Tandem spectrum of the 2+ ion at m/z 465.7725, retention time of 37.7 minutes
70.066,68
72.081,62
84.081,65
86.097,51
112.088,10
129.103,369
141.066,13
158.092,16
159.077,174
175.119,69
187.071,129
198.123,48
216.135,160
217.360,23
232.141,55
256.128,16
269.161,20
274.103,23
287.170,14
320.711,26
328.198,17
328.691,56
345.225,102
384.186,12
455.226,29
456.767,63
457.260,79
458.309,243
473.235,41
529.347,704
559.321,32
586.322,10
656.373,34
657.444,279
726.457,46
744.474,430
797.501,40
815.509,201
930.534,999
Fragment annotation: 175.119 [y1] | 232.141 [y2] | 345.225 [y3] | 458.309 [y4] | 529.347 [y5] | 657.444 [y6] | 744.474 [y7] | 815.509 [y8] | 187.071 [b2] | 274.103 [b3] | 473.235 [b5] | 586.322 [b6] | 158.092 [y1-NH3] | 328.198 [y3-NH3] | 320.711 [y6-NH3++] | 726.457 [y7-H2O] | 797.501 [y8-H2O] | 384.186 [b4-H2O] | 455.226 [b5-H2O] | 159.077 [a2] | 456.767 [precursor-H2O++] | 457.260 [precursor-NH3++] | 930.534 [precursor] | 198.123 [internal SK-H2O] | 216.135 [internal SK] | 269.161 [internal ASK-H2O] | 287.170 [internal ASK] | 84.081 [immonium K-NH3] | 86.097 [immonium L/I] | 112.088 [immonium R-NH3]
Peptide: DASKALLGR
Est. probability: 99%
Runners-up: none in contention
Mods: none | Elemental formula: C39H71N13O13 | Precursor error: +1.1 ppm | Bond coverage: 8 of 8 | Protein match: Signal transducer and activator of transcription 2 (STAT2, P52630) | Position in protein: 215-223 | Measured neutral mass: 929.530 Da | Residues the ladder does not order: none

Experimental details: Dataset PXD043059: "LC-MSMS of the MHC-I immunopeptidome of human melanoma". The sample analysed here came from Homo sapiens. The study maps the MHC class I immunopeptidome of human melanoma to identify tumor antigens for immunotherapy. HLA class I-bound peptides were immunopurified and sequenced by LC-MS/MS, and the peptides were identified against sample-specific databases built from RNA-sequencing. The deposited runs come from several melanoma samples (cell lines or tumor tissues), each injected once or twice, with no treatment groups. The sample: extract: MHC class I immunoprecipitated peptides. Digestion enzyme: none used. Instrument = orbitrap.